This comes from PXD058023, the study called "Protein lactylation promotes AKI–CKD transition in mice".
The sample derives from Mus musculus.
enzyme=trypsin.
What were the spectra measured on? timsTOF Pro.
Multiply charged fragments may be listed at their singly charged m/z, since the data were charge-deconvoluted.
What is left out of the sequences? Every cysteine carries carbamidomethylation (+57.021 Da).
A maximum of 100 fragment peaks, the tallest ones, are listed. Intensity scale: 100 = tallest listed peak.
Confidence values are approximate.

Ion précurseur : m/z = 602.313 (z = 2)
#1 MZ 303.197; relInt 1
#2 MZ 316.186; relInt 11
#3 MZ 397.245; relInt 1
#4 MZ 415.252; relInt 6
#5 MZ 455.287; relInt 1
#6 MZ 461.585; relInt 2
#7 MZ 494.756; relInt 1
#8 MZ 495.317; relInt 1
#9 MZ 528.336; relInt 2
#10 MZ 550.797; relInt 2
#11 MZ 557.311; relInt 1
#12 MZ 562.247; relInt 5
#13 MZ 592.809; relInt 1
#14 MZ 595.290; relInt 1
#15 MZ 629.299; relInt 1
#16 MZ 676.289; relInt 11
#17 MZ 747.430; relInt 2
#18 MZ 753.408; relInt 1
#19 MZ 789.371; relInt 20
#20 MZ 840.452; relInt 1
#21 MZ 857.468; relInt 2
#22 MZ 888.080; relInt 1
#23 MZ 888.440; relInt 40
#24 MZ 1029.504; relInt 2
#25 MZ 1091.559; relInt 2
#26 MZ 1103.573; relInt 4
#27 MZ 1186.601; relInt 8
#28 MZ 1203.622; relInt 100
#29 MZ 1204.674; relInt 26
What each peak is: 316.186: b2, 397.245: b3-H2O, 415.252: b3, 528.336: b4, 562.247: y4, 676.289: y5, 753.408: b6-H2O, 789.371: y6, 888.440: y7, 1029.504: b8, 1203.622: precursor
Best hit: TK(+86.04)VLNEEER
Match confidence: fairly high, 90%
PTMs: hydroxyisobutyrylation on K2
Explained intensity: 77%
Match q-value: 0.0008
From protein: Catalase (Cat, P24270)
Position in protein: 448-456
Taxon: Mus musculus
Neutral mass: 1202.611 Da
Cleavage: one end was not made by the enzyme
Residues the ladder does not order: T1-K2